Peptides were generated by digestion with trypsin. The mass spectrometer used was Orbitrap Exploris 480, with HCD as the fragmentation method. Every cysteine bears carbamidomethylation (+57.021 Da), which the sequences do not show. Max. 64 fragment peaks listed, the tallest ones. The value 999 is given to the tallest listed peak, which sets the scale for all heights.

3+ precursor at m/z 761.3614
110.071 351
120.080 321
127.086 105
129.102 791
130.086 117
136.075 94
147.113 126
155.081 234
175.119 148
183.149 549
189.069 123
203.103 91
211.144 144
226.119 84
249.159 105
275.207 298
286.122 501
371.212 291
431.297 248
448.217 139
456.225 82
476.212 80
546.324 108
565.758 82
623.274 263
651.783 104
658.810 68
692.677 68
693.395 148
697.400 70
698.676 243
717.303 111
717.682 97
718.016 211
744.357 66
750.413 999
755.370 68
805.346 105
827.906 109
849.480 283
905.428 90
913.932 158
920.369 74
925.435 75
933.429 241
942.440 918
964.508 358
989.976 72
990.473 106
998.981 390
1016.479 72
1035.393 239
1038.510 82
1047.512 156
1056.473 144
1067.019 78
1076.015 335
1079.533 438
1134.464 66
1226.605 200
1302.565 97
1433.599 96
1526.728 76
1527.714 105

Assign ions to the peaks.
F immonium = 120.080, GP-28 internal = 127.086, y(1)-18 = 129.102, y(1)-17 = 130.086, y(1) = 147.113, GP internal = 155.081, PL-28 internal = 183.149, b(2) = 189.069, PL internal = 211.144, y(2) = 275.207, b(3) = 286.122, y(4) = 431.297, b(5) = 456.225, y(5) = 546.324, y(6) = 693.395, y(20)(3+) = 698.676, b(14)(2+) = 717.303, y(21)(3+) = 717.682, y(21)(3+) isotope = 718.016, y(7) = 750.413, y(15)(2+) = 827.906, y(8) = 849.480, y(17)(2+) = 913.932, y(18)-18(2+) = 933.429, y(18)(2+) = 942.440, y(9) = 964.508, y(19)-18(2+) = 989.976, y(19)-17(2+) = 990.473, y(19)(2+) = 998.981, y(20)-18(2+) = 1038.510, y(20)(2+) = 1047.512, b(11) = 1056.473, y(21)-18(2+) = 1067.019, y(21)(2+) = 1076.015, y(10) = 1079.533, y(11) = 1226.605, b(14) = 1433.599

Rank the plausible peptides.
MGPLGGDKGNEFDDVGFDGVKK (99%)